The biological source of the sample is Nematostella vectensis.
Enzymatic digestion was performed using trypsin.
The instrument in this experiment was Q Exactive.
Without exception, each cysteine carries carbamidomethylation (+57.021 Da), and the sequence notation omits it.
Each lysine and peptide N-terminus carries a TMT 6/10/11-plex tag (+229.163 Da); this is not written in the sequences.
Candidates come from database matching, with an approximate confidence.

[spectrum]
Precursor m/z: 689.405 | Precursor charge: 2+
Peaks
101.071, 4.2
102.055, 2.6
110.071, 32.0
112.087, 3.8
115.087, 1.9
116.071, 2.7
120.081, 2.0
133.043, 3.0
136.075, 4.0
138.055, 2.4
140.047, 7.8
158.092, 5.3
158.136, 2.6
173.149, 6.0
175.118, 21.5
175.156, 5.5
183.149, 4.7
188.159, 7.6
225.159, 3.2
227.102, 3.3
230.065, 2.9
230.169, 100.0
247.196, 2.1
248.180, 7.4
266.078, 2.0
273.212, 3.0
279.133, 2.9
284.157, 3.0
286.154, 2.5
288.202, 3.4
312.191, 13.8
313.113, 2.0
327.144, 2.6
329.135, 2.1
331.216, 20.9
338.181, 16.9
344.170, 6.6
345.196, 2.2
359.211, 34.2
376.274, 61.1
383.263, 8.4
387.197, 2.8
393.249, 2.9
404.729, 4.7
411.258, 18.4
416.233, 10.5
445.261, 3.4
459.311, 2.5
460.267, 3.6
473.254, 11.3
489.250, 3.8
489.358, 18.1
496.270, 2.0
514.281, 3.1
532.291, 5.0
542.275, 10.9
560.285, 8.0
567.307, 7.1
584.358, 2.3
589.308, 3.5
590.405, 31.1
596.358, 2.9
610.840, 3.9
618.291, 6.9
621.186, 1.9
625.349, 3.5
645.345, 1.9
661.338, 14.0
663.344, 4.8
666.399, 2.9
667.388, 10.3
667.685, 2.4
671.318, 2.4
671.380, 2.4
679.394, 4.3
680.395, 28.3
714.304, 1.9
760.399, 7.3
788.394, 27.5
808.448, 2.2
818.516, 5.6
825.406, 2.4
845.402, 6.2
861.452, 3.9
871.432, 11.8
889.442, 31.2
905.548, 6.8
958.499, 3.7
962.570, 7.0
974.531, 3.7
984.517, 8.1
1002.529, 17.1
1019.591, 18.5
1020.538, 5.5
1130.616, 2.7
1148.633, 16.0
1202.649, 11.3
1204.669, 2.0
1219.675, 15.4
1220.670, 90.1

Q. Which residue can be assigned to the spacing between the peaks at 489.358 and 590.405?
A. Subtraction gives 101.047, which matches the residue mass of threonine (T) (101.048).

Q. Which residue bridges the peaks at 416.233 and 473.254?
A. The spacing of 57.021 matches glycine (G), whose residue mass is 57.021.

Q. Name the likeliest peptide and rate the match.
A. {"EGGSEVTIK": "99%"}

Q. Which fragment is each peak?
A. 230.17 = cleaved tag, 376.27 = y1, 359.21 = b1, 889.44 = b7, 590.41 = y3, 680.40 = precursor-H2O++, 788.39 = b6, 331.22 = a1, 1019.59 = y8, 489.36 = y2, 1002.53 = b8, 871.43 = b7-H2O, 473.25 = b3, 542.28 = b4-H2O, 416.23 = b2, 984.52 = b8-H2O, 560.29 = b4, 760.40 = a6, 962.57 = y7, 905.55 = y6, 818.52 = y5, 532.29 = a4, 861.45 = a7, 974.53 = a8, 445.26 = a3, 102.06 = E immonium, 671.32 = b5-H2O

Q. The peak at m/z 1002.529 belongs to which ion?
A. m/z 1002.529 is b8: the first 8 residues (EGGSEVTI), charge 1+.

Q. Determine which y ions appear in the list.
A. y1, y2, y3, y5, y6, y7 and y8.

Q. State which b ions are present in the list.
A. b1, b2, b3, b4, b6, b7 and b8.

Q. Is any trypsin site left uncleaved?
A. Missed cleavages: none.